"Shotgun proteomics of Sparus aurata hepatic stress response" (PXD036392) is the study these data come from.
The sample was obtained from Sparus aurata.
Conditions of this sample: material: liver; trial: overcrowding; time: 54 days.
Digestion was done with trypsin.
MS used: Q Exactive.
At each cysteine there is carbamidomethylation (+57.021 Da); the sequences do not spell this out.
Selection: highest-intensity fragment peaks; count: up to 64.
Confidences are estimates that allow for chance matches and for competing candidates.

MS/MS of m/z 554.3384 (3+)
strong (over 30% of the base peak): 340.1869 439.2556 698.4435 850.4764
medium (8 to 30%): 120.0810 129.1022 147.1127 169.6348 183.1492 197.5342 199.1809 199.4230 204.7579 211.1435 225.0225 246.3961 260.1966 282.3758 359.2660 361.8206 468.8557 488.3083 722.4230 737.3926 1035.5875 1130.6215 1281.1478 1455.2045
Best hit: LLSHTGLQLPLEVLK, 99%
Modified residues: none
Chemical formula: C77H133N19O21
Intensity explained: 56%
Backbone bonds with an ion: 7 of 14
Neutral mass: 1659.993 Da
Fragment matches: 698.4435 (y6), 340.1869 (internal PLE), 439.2556 (internal PLEV), 850.4764 (b8), 147.1127 (y1), 129.1022 (y1-18), 722.4230 (b7), 199.1809 (a2), 488.3083 (y4), 359.2660 (y3), 260.1966 (y2)